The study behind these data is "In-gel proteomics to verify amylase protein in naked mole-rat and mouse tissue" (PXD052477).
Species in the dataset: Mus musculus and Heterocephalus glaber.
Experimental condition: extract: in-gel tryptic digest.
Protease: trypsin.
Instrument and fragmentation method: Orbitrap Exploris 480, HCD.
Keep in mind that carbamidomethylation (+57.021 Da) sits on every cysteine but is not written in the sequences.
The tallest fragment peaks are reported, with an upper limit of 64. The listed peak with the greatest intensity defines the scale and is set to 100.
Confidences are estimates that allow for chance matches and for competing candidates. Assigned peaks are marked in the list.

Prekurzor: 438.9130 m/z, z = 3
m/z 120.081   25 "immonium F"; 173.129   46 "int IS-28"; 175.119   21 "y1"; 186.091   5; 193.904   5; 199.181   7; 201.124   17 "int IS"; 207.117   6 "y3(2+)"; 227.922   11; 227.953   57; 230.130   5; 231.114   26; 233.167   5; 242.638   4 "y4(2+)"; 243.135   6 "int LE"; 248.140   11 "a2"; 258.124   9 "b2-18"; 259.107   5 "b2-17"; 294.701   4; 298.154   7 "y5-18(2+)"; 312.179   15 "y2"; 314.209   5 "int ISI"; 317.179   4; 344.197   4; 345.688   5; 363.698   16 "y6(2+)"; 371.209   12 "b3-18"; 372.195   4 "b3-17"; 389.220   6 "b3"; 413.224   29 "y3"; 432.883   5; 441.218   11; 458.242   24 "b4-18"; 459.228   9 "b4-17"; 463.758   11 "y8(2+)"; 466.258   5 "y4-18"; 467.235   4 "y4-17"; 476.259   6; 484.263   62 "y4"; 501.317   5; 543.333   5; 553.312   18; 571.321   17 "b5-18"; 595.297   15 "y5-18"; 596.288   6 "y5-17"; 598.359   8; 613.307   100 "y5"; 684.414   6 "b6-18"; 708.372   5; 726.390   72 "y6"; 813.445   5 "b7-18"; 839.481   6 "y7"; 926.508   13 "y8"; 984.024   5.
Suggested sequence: QFISILEATHR [99%]
Monoisotopic mass: 1313.7092 Da | Precursor error: +6.1 ppm | Intensity explained: 74% | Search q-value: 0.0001 | Neutral mass: 1313.717 Da | Order not fixed by the main ion series: Q1-I3